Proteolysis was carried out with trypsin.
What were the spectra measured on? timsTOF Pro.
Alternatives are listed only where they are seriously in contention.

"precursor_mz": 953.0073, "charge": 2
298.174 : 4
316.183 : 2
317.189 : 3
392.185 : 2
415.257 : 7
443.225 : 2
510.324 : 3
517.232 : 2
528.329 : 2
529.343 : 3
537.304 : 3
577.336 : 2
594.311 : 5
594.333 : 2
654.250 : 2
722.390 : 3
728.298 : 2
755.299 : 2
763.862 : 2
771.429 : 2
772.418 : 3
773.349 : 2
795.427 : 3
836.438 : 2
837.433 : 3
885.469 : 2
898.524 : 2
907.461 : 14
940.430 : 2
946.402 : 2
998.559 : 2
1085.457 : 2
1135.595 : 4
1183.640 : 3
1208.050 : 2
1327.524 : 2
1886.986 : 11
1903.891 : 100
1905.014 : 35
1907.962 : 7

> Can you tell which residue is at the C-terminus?
Lysine, symbol K.

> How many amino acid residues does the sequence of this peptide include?
18 residues in total.

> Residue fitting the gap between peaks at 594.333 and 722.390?
Gap 128.057: glutamine (Q), residue mass 128.059.

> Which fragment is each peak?
537.304 = y5, 594.333 = y6 +G, 722.390 = y7 +Q, 836.438 = y8 +N, 907.461 = y9 +A, 795.427 = y15 2+, 316.183 = b3 +TTL, 415.257 = b4 +V, 528.329 = b5 +L, 771.429 = b7 +DQ, 885.469 = b8 +N, 998.559 = b9 +L, 1183.640 = b11 +AN, 298.174 = b3-H2O, 510.324 = b5-H2O, 1905.014 = precursor

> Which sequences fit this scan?
1. TTLVLDQNLANQGSFGVK	99%

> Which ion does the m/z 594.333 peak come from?
You are looking at y6 at m/z 594.333, which corresponds to the last 6 residues (GSFGVK), charge 1+.